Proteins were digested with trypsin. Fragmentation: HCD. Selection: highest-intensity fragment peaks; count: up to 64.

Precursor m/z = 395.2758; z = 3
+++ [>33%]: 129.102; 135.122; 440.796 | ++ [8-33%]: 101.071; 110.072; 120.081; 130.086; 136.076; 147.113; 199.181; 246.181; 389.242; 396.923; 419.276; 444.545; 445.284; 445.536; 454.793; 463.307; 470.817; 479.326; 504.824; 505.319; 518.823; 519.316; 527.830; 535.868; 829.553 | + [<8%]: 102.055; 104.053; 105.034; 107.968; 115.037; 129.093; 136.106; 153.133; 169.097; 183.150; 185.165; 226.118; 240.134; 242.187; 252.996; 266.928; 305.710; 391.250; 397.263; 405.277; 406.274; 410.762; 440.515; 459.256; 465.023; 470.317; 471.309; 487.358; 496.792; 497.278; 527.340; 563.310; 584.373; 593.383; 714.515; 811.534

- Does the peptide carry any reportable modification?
  No modifications to list.

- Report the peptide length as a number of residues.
  10 residues.

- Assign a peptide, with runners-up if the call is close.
  LLKDKVKLVK, 99%

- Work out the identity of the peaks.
  147.113 [y1] | 246.181 [y2] | 487.358 [y4] | 829.553 [y7] | 479.326 [y8^2+] | 535.868 [y9^2+] | 129.102 [y1-H2O] | 130.086 [y1-NH3] | 811.534 [y7-H2O] | 406.274 [y7-H2O^2+] | 470.317 [y8-H2O^2+] | 470.817 [y8-NH3^2+] | 199.181 [a2]

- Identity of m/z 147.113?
  Ion y1 is the peak at m/z 147.113: the last residue (K), charge 1+.

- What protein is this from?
  Cell growth-regulating nucleolar protein (LYAR, Q9NX58), residues 370 to 379.

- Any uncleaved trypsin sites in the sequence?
  Yes, 3: after K3, K5 and K7.

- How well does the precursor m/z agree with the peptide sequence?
  That is an error of -0.7 ppm, since the calculated m/z is 395.2761.